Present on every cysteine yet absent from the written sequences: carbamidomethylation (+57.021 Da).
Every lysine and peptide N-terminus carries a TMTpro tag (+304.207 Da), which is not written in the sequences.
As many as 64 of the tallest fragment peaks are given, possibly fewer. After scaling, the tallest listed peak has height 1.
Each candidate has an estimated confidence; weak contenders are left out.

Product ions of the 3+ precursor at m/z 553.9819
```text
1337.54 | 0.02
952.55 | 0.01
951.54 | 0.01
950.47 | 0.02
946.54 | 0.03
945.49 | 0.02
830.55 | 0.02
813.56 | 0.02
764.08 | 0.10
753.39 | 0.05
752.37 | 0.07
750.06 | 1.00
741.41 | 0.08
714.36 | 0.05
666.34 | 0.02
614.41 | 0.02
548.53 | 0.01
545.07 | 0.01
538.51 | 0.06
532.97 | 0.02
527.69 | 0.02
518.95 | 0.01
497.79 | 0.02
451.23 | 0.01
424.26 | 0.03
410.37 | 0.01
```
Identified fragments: b4++ at 424.26 | y2 at 538.51 | y4 at 813.56 | b4-NH3 at 830.55
Peptide call: REQEFQSK (prob. 90%)
Monoisotopic mass: 1658.9237 Da | Bond coverage: 2 of 7 | Measured neutral mass: 1658.924 Da | Termini: one end was not made by the enzyme | Residues whose order the peaks leave open: R1-E4, F5-Q6, S7-K8

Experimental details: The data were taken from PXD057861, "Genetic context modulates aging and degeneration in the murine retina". Organism: Mus musculus. The sample: material: retina; mixed conditions: nine mouse strains at 4, 12 and 18 months, both sexes, plus pooled carrier channel. Proteolysis was carried out with trypsin. Tandem mass spectra were obtained on Orbitrap Eclipse by means of CID fragmentation. Fragment tolerance: 0.5 m/z.